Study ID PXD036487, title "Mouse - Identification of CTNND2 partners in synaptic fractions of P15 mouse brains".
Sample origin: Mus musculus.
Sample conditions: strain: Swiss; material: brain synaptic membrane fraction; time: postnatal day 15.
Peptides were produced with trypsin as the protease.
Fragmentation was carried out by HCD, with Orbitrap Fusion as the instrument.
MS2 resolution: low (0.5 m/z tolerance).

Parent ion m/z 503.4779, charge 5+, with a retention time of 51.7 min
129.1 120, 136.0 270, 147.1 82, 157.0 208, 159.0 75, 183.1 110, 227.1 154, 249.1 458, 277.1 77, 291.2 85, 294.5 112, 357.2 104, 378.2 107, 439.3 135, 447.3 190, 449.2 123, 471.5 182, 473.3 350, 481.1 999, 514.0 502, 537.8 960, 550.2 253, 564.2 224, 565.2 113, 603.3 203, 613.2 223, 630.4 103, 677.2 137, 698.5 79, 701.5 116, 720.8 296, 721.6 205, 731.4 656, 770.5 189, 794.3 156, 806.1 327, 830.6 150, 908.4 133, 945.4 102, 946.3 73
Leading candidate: VARPFRRPLFAEVAPELDASGSK
Confidence in the match: 0.90
Chemical formula: C113H181N33O32; Calculated monoisotopic mass: 2512.3550 Da; Precursor mass error: -0.8 ppm; Matched intensity: 38%; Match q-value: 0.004; Species: Mus musculus; Stretches of unproven order: V1-E12, A14-E16, G21-S22
Explained peaks: 481.1 (b12+++); 514.0 (b13+++); 806.1 (b14++ or y8); 720.8 (b12++); 564.2 (y6); 613.2 (b16+++); 770.5 (b13++); 677.2 (y7); 449.2 (y5); 129.1 (y1-H2O); 378.2 (y4); 291.2 (y3); 147.1 (y1); 277.1 (b5-H2O++)